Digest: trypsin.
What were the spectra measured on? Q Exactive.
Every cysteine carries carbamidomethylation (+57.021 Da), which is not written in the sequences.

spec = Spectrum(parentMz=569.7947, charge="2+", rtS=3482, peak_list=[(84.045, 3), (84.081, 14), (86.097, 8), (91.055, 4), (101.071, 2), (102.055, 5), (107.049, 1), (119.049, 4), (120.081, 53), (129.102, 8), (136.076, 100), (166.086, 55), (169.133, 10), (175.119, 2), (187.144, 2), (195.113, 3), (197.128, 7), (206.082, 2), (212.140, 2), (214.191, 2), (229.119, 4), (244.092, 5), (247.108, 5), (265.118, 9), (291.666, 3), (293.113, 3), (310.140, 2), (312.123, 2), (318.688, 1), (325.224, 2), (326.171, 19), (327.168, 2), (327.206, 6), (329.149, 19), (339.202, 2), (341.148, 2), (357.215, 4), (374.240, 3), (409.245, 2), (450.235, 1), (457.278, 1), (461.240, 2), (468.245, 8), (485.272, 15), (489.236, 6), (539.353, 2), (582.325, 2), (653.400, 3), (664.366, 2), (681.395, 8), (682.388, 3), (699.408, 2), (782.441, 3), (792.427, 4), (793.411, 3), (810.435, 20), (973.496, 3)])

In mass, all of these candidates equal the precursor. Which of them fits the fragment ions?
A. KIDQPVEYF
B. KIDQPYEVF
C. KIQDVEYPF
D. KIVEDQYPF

The answer is A.

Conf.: 99%
Assignments: {"Imm-E-H2O": 84.045, "Imm-K-NH3": 84.081, "Imm-L/I": 86.097, "Imm-Q": 101.071, "Imm-E": 102.055, "Imm-F": 120.081, "Imm-Y": 136.076, "y1": 166.086, "internal PV-CO": 169.133, "internal PV": 197.128, "a2": 214.191, "internal ID": 229.119, "internal DQ": 244.092, "internal EY-CO": 265.118, "b5^2": 291.666, "internal EY": 293.113, "internal PVE": 326.171, "y2": 329.149, "b3-H2O": 339.202, "internal DQP": 341.148, "b3": 357.215, "a4": 457.278, "b4-NH3": 468.245, "b4": 485.272, "internal PVEY": 489.236, "b5": 582.325, "a6": 653.400, "b6-NH3": 664.366, "b6": 681.395, "a7": 782.441, "b7-H2O": 792.427, "b7-NH3": 793.411, "b7": 810.435, "b8": 973.496}